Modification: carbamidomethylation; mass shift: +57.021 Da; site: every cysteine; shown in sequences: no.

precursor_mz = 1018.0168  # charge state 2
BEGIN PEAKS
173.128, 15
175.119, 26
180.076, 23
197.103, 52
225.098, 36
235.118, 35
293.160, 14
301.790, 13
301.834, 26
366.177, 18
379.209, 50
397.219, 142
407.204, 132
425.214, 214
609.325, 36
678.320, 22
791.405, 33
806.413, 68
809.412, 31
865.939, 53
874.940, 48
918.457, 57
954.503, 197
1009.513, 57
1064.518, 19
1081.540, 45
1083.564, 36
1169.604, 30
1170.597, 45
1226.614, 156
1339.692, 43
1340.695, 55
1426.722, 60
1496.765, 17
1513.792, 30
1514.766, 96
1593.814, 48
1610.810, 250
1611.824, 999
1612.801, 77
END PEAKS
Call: SLSHPSSLGSQPTFSSLFR
P(correct): 0.90
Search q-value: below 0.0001 | Organism: Sordaria macrospora | Order taken from the database: S1-H4, S10-Q11, P12-F14, S15-F18
Peak annotations: 1610.810 = y15; 425.214 = b4; 954.503 = y8; 1226.614 = y11; 397.219 = a4; 407.204 = b4-H2O; 1426.722 = b14; 1009.513 = p-NH3(2+); 1340.695 = y12 isotope; 865.939 = y16-NH3(2+); 197.103 = int. SH-CO; 1593.814 = y15-NH3; 1081.540 = b11; 1339.692 = y12; 609.325 = y5; 225.098 = int. SH; 235.118 = int. HP; 791.405 = b8-H2O; 809.412 = b8; 1513.792 = y14; 1169.604 = y10; 175.119 = y1; 678.320 = b7-H2O; 1064.518 = b11-NH3; 1496.765 = y14-NH3; 173.128 = a2

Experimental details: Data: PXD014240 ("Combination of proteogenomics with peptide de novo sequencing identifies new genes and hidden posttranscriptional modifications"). Sample species: Sordaria macrospora. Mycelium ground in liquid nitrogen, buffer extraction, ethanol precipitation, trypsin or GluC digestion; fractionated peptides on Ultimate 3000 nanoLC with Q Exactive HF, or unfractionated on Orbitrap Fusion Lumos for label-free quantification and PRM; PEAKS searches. Recorded for this sample: strain: R19027 (wild type); genotype: wild type; genome: PRJNA391581; material: mycelium; time: 7 days; medium: BMM liquid medium; method: trypsin digestion, pH 8. Proteins were digested with trypsin.